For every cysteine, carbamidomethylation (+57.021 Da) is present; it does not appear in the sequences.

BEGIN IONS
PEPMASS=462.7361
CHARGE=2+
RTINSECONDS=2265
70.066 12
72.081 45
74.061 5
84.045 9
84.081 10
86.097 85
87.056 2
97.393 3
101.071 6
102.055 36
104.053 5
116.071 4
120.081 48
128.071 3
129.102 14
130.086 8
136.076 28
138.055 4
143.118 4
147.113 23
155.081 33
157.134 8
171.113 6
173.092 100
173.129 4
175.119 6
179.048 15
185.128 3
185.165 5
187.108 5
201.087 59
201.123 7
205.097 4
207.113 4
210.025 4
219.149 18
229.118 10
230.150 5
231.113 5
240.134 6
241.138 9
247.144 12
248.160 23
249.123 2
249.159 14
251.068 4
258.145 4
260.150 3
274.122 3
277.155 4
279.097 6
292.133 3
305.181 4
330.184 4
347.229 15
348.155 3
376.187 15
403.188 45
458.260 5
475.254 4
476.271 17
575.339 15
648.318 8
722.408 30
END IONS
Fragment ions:
y1 +K: 147.11
y3 +AS: 305.18
y6 +DID: 648.32
b2 +LY: 277.16
y1-18: 129.10
y1-17: 130.09
y4-17: 403.19
y5-18^2: 258.15
a2: 249.16
Imm-K-17: 84.08
Imm-L/I: 86.10
Imm-Y: 136.08
Proposed peptide: LYDIDASK (moderate, 75%)

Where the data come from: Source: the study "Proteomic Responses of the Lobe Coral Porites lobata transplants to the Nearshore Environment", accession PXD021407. The sample was taken from Porites lobata. Conditions of this sample: material: coral fragment; extract: host S9 post-mitochondrial protein fraction, tryptic digest. The peptides come from proteins digested with trypsin. Recorded with HCD fragmentation (instrument: Q Exactive).